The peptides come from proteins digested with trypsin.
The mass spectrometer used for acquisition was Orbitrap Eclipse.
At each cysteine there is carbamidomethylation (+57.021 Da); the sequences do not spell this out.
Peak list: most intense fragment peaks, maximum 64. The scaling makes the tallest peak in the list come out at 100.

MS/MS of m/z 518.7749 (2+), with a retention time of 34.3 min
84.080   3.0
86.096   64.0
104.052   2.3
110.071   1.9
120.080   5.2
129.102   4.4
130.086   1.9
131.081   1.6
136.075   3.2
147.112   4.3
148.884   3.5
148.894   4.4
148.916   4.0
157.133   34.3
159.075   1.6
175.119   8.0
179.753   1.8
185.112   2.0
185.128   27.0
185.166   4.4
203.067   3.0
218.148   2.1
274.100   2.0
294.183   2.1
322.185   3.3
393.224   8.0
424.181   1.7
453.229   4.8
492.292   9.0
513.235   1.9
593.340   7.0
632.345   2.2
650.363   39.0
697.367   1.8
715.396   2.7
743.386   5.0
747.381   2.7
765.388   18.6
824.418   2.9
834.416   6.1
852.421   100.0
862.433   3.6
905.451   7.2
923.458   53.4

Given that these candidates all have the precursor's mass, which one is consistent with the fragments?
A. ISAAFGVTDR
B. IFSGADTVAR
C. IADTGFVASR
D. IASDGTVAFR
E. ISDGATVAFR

IASDGTVAFR, choice D. b and y ions matched to peaks: 4 for A, 4 for B, 5 for C, 11 for D and 7 for E.

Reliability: firm, 99%
Peak identities: [(175.119, "y1"), (322.185, "y2"), (393.224, "y3"), (492.292, "y4"), (593.340, "y5"), (650.363, "y6"), (765.388, "y7"), (852.421, "y8"), (923.458, "y9"), (185.128, "b2"), (862.433, "b9"), (632.345, "y6-H2O"), (747.381, "y7-H2O"), (834.416, "y8-H2O"), (905.451, "y9-H2O"), (453.229, "y9-H2O++"), (157.133, "a2"), (131.081, "AS-CO internal"), (159.075, "AS internal"), (203.067, "SD internal"), (86.096, "imm L/I"), (120.080, "imm F")]